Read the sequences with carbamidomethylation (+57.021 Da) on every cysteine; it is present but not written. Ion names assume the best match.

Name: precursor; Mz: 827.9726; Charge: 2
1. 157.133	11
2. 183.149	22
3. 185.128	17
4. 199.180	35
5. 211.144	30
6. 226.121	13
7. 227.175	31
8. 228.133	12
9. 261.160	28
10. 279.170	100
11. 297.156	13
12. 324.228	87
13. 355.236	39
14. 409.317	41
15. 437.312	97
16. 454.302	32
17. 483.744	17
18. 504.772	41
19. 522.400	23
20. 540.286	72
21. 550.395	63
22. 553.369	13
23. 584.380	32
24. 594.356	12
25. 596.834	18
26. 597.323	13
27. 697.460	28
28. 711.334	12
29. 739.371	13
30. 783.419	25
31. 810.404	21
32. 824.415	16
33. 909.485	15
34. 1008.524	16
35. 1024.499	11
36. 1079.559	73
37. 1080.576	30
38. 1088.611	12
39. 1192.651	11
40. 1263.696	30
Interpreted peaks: {"279.170": "y2+ +FL", "227.175": "b2+ +LL", "355.236": "b3+ +Q", "454.302": "b4+ +V", "553.369": "b5+ +V", "783.419": "b7+ +DD", "1008.524": "b9+ +PQ", "1079.559": "b10+ +A", "1192.651": "b11+ +L", "1263.696": "b12+ +A", "261.160": "y2-H2O+", "199.180": "a2+", "297.156": "PQA internal", "594.356": "PQALAI internal"}
First choice: LLQVVDDPQALAIFL
Confidence in the match: 0.99
Not ruled out: nothing close
PTMs: none | Chemical formula: C78H127N17O22 | Error: -2.1 ppm | Share of listed intensity explained: 37% | Cleavages seen: 10 of 14 | Residues the ladder does not order: P8-Q9, F14-L15

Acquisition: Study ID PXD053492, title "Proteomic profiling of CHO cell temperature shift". The sample was taken from Cricetulus griseus. Conditions of this sample: strain: CHO-K1 (monoclonal antibody producing); material: cells; medium: SFM-II; treatment: 37 °C (no shift). Proteins were proteolysed with trypsin. Note that the data were acquired on Orbitrap Eclipse with HCD fragmentation.